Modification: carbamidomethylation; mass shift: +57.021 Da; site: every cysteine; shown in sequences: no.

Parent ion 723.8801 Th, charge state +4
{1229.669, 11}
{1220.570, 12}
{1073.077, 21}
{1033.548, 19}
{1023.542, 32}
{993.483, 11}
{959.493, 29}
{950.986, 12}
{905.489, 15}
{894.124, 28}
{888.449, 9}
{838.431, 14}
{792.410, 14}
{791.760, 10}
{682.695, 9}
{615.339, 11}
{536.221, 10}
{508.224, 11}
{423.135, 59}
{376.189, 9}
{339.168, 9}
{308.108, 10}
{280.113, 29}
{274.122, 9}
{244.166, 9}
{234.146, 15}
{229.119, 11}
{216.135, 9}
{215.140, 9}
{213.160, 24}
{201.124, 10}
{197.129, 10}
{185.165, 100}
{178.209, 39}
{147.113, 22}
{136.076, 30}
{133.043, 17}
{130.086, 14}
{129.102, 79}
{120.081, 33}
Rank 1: none found
Neutral mass: 2891.491 Da

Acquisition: organism=Borreliella burgdorferi. Sample details: run type: fraction series; strain: B31-5A4; extract: total proteome, high pH reversed-phase fractionation; fraction: fraction 10.